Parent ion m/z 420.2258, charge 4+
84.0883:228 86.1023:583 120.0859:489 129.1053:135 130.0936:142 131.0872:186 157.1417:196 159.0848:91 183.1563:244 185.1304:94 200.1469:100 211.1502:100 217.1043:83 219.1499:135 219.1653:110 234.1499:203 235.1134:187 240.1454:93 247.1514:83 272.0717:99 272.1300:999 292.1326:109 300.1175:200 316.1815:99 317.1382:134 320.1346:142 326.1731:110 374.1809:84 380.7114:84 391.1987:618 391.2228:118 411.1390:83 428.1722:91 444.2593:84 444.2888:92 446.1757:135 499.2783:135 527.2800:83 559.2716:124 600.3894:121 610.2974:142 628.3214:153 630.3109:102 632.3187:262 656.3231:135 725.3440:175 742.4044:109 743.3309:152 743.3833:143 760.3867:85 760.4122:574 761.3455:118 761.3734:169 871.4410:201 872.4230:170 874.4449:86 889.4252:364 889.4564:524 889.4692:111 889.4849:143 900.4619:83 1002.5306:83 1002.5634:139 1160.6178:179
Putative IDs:
  VGDFVSAIEC[Carbamidomethyl]RPLSK 99%
PTMs: carbamidomethylation on C10; Elemental formula: C73H120N20O23S; Monoisotopic mass: 1676.8556 Da; Error: +11.0 ppm; Share of listed intensity explained: 35%; Bonds covered: 9 of 14; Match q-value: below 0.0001; Organism: Helicobacter pylori; Residues the ladder does not order: V1-G2, F4-V5, S6-A7, P12-L13, S14-K15
Peak assignments: 129.1053 (a2+), 234.1499 (y2+), 272.1300 (b3+), 380.7114 (y6++), 444.2888 (y4+), 527.2800 (int C[Carbamidomethyl]RPL), 559.2716 (int IEC[Carbamidomethyl]R), 600.3894 (y5+), 742.4044 (y6-H2O+), 743.3833 (y6-NH3+), 760.4122 (y6+), 761.3734 (y13++), 871.4410 (y7-H2O+), 872.4230 (y7-NH3+), 889.4564 (y7+), 900.4619 (b9-H2O+), 1002.5306 (y8+), 1160.6178 (y10+)

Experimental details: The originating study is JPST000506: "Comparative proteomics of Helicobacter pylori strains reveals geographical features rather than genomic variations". Conditions of this sample: organism: Helicobacter pylori. Digestion enzyme: trypsin.